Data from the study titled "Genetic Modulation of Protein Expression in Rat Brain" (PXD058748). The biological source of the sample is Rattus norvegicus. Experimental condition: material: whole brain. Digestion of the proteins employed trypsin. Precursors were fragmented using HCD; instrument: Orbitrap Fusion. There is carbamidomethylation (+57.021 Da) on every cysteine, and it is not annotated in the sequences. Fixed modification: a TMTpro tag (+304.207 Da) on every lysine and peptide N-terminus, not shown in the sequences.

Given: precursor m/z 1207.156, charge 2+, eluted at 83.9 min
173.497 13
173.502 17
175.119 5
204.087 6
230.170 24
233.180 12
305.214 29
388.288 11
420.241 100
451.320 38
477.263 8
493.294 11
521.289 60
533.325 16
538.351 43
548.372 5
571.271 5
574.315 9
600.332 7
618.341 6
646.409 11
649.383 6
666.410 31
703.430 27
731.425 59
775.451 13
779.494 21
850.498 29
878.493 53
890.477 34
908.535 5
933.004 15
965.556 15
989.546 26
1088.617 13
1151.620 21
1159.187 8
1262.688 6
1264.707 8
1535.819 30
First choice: DTPLFPSSLGEGEIQSK, firm
Modified residues: only the fixed ones; Monoisotopic mass: 2412.3034 Da; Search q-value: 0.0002; Protein match: GTPase activating Rap/RanGAP domain-like 3 (Garnl3, A0A8I5ZUD1); Protein positions: 934-950; Neutral mass: 2412.297 Da
Peak annotations:
cleaved tag	305.21
b1+	420.24
y1+	451.32
a2+	493.29
b2+	521.29
y2+	538.35
int PSSLGE	571.27
b3-H2O+	600.33
b3+	618.34
y3-NH3+	649.38
y3+	666.41
a4+	703.43
b4+	731.43
y4+	779.49
a5+	850.50
b5+	878.49
y5+	908.54
y6+	965.56
y8+	1151.62
b9+	1262.69
y9+	1264.71
y12+	1535.82